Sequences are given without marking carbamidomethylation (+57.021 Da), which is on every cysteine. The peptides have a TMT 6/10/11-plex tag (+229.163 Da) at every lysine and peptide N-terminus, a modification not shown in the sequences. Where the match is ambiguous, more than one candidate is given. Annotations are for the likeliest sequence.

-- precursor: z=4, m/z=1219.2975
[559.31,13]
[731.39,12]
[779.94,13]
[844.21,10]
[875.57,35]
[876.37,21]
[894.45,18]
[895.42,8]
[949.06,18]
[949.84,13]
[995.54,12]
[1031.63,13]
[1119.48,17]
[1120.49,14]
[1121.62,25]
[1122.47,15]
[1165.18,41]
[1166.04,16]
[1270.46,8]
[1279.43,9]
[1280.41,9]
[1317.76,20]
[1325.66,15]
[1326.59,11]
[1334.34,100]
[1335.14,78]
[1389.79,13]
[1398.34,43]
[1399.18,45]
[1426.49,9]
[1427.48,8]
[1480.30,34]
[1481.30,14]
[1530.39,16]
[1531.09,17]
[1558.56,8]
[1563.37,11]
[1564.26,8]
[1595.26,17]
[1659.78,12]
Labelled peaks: y9 (1119.48), y10 +C (1279.43), y11 +M(ox) (1426.49), y14++ +PLI (875.57), y15++ +M(ox) (949.06), y18++ +PTF (1121.62), y19++ +S (1165.18), y22++ +PIQ (1334.34), y23++ +Q (1398.34), y25++ +TY (1530.39), b3 +MVV (559.31), b5 +AT (731.39), b6 +Y (894.45), b7 +T (995.54), b9 +CD (1270.46), b11 +QC (1558.56), b11++ (779.94), b25++ (1563.37), b6 isotope (895.42), y9 isotope (1120.49), y10 isotope (1280.41), y11 isotope (1427.48)
Best candidate: MVVATYTCDQCGAETYQPIQSPTFM(ox)PLIM(ox)CPSQECQTNR
Confidence: probable, 90%
Modified residues: oxidation on M25 and oxidation on M29
Molecular formula: C201[13C]4H322N53[15N]O69S7
Calculated mass: 4873.1497 Da
Mass error: +2.3 ppm
Matched intensity: 55%
Bond coverage: 16 of 38
Neutral mass: 4873.161 Da

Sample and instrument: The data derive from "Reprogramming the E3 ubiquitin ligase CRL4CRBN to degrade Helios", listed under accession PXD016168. The sample derives from Homo sapiens. Cleavage enzyme: trypsin. How were the spectra acquired? On Orbitrap Fusion Lumos, using CID. Fragments were measured at unit resolution, so match them within 0.5 m/z.